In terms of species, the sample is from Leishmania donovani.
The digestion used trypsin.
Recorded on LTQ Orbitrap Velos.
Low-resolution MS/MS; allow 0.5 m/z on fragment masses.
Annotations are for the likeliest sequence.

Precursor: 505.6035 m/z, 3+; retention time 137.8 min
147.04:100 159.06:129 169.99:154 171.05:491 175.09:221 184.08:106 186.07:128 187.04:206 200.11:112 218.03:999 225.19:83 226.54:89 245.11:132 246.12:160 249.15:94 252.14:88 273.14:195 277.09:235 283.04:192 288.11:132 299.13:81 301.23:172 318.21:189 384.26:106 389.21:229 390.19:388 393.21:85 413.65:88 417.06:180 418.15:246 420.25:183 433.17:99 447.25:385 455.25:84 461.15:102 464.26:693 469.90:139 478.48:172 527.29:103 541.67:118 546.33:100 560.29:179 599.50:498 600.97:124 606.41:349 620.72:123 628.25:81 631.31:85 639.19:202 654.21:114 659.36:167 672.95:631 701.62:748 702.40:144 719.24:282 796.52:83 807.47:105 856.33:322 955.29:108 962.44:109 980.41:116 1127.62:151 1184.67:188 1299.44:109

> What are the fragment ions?
y1+ = 147.04 | b2+ = 171.05 | y2-H2O+ = 200.11 | y2+ = 218.03 | b3+ = 318.21 | y4+ = 390.19 | b4+ = 447.25 | b8++ = 455.25 | y9++ = 478.48 | b5+ = 560.29 | y11++ = 599.50 | y6+ = 606.41 | b6+ = 659.36 | y12++ = 672.95 | y13++ = 701.62 | y7+ = 719.24 | b7+ = 796.52 | y8+ = 856.33 | y9+ = 955.29

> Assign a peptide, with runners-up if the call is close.
IGFELVHLTDGDAK, 0.99

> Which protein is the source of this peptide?
oxoglutarate dehydrogenase (succinyl-transferring) (LdCL_360043300, A0A3S7XBB9), residues 220 to 233; it is shared, with other genes numbering 3.

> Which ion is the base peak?
m/z 218.03 represents y2+, namely the last 2 residues (AK), charge 1+.

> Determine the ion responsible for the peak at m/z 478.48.
At m/z 478.48 the ion is y9++, which denotes the last 9 residues (VHLTDGDAK), charge 2+.

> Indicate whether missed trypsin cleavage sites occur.
The peptide contains none.